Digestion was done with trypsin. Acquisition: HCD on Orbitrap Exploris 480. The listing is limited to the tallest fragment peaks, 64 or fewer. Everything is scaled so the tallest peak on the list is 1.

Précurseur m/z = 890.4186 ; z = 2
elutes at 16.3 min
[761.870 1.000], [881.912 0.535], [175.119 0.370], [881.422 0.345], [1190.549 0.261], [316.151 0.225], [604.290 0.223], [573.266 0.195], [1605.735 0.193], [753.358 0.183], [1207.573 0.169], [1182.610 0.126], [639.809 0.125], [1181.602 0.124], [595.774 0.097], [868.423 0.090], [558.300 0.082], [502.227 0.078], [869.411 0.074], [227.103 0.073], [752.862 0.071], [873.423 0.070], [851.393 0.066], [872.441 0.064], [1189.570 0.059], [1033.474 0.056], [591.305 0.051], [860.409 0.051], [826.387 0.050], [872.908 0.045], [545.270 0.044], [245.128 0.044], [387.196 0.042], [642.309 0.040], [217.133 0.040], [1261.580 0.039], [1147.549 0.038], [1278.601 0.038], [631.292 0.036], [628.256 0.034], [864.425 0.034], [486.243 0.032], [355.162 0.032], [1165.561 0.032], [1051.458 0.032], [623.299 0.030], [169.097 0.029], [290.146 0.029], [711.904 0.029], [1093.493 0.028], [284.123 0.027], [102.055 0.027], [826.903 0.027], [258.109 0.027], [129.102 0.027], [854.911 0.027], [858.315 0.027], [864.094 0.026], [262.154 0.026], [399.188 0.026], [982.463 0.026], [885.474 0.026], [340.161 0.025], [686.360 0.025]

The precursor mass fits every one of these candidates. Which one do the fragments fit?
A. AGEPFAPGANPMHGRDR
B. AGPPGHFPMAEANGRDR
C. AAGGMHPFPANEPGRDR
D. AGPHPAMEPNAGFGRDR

Final answer: A, AGEPFAPGANPMHGRDR.

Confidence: near certain, 99%
Marked peaks: 175.119 y1 +R | 290.146 y2 +D | 868.423 y7 | 982.463 y8 +N | 1207.573 y11 +PGA | 604.290 y11^2 | 1278.601 y12 +A | 639.809 y12^2 | 761.870 y14^2 +PF | 826.387 y15^2 +E | 854.911 y16^2 +G | 258.109 b3 +AGE | 355.162 b4 +P | 502.227 b5 +F | 573.266 b6 +A | 1605.735 b16 | 486.243 y4-17 | 623.299 y5-17 | 753.358 y6-18 | 851.393 y7-17 | 1093.493 y10-17 | 1189.570 y11-18 | 1190.549 y11-17 | 595.774 y11-17^2 | 1261.580 y12-17 | 631.292 y12-17^2 | 752.862 y14-18^2 | 545.270 a6 | 881.422 p-18^2 | 881.912 p-17^2 | 169.097 int AP | 217.133 int PF-28 | 227.103 int EP | 245.128 int PF | 284.123 int GEP | 340.161 int PGAN | 102.055 imm(E)